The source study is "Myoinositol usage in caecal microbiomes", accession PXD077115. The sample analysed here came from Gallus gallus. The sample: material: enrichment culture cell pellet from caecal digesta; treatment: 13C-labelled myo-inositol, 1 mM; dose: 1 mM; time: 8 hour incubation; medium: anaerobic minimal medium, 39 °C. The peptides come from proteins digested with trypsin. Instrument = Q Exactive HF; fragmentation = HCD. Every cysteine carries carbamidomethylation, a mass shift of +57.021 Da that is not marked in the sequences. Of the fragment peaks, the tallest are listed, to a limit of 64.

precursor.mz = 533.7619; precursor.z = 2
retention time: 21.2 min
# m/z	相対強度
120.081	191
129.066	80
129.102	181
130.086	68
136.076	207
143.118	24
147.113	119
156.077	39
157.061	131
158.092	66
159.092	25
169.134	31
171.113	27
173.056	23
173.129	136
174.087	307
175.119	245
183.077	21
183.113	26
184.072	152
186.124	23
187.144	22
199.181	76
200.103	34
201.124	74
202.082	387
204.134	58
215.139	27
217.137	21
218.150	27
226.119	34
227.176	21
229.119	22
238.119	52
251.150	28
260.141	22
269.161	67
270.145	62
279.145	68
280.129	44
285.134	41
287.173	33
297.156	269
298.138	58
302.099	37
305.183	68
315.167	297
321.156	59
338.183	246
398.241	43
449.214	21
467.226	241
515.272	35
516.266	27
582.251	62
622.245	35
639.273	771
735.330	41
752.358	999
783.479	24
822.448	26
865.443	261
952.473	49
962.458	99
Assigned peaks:
m/z 136.08: immonium Y
m/z 143.12: internal-IG-CO
m/z 158.09: y1-NH3
m/z 171.11: internal-IG
m/z 173.06: internal-GD
m/z 173.13: internal-SI-CO
m/z 174.09: a2
m/z 175.12: y1
m/z 183.11: internal-SI-H2O
m/z 184.07: b2-H2O
m/z 199.18: internal-II-CO
m/z 201.12: internal-SI
m/z 202.08: b2
m/z 227.18: internal-II
m/z 287.17: a3
m/z 297.16: b3-H2O
m/z 298.14: b3-NH3
m/z 302.10: internal-GDE
m/z 315.17: b3
m/z 321.16: y2-NH3
m/z 338.18: y2
m/z 449.21: y3-H2O
m/z 467.23: y3
m/z 582.25: y4
m/z 622.25: y5-NH3
m/z 639.27: y5
m/z 735.33: y6-NH3
m/z 752.36: y6
m/z 865.44: y7
m/z 952.47: y8
Sequence: NSIIGDEYR
Assignment confidence: 0.99
Other possibilities: -
Mods: none; Monoisotopic mass: 1065.5091 Da; Bonds covered: 8 of 8; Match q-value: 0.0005; Residues the ladder does not order: none